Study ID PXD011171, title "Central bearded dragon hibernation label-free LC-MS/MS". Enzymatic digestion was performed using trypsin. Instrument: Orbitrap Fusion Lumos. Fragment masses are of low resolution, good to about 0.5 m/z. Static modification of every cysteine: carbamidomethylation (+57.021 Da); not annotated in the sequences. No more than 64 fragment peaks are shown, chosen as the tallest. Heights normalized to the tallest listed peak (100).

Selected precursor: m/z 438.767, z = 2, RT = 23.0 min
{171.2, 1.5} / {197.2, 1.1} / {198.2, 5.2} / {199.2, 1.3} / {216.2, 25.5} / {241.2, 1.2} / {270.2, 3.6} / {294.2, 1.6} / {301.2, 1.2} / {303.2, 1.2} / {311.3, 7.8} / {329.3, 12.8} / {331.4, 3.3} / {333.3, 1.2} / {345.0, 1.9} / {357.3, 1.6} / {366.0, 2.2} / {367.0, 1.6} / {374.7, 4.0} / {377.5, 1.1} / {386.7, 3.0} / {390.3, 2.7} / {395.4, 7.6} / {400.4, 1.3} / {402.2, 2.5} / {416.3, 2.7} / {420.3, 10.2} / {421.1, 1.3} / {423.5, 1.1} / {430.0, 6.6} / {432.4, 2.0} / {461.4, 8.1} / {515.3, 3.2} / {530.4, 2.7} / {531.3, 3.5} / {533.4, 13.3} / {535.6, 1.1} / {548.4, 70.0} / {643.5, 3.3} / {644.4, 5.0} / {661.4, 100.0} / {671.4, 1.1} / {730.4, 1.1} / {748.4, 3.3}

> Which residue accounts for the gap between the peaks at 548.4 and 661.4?
The gap comes to 113.0. The residue that fits is leucine or isoleucine (L/I), residue mass 113.1.

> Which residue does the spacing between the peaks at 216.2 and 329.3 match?
The residue matching the gap of 113.1 is leucine or isoleucine (L/I), residue mass 113.1.

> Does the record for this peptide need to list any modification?
No, nothing to report.

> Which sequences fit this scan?
SKISASRK, probability 99%

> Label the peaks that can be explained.
390.3	y3
461.4	y4
548.4	y5
661.4	y6
331.4	y6^2
395.4	y7^2
216.2	b2
329.3	b3
416.3	b4
530.4	y5-18
531.3	y5-17
643.5	y6-18
644.4	y6-17
198.2	b2-18
311.3	b3-18

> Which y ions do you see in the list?
y3, y4, y5, y6 and y7.

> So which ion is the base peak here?
The peak at m/z 661.4 comes from y6, that is, the last 6 residues (ISASRK), charge 1+.

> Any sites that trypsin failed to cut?
Total missed: 2 (after K2 and R7).